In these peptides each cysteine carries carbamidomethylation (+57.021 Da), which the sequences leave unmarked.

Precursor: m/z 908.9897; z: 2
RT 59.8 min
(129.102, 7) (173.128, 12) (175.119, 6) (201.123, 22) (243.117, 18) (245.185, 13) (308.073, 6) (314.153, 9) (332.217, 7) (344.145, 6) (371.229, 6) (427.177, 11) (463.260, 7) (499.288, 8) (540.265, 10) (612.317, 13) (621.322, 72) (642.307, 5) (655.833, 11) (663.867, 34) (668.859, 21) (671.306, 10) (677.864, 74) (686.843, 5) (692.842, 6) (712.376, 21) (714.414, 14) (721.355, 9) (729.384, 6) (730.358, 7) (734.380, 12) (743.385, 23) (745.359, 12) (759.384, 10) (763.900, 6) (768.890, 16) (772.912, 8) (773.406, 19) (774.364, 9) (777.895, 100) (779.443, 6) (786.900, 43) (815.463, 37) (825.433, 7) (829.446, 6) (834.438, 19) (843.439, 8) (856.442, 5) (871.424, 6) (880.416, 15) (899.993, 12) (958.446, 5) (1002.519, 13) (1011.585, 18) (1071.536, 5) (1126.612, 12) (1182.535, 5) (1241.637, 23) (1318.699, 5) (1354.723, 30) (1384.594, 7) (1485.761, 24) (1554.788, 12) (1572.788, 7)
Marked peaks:
245.185: y2
332.217: y3
463.260: y4
1002.519: y9
1318.699: y12
371.229: b4
499.288: b5
714.414: b7
815.463: b8
1011.585: b10
1126.612: b11
1241.637: b12
621.322: b12^2
1354.723: b13
677.864: b13^2
1485.761: b14
743.385: b14^2
1572.788: b15
786.900: b15^2
843.439: b16^2
612.317: b12-H2O^2
668.859: b13-H2O^2
734.380: b14-H2O^2
1554.788: b15-H2O
777.895: b15-H2O^2
834.438: b16-H2O^2
899.993: p-H2O^2
173.128: IS-CO internal
201.123: IS internal
344.145: DDL internal
540.265: PVDDL internal
671.306: PVDDLM internal
Candidates, best first: {"LGISQSKTPVDDLMSLL": 0.99}
Mods: none | Calculated mass: 1815.9652 Da | Precursor mass error: -0.2 ppm | Matched intensity: 69% | Bonds covered: 11 of 16 | Measured neutral mass: 1815.965 Da | Order not fixed by the main ion series: L1-S4, S6-K7, P9-V10

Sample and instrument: Precursors were fragmented using HCD. These are synthetic peptides, not a digest.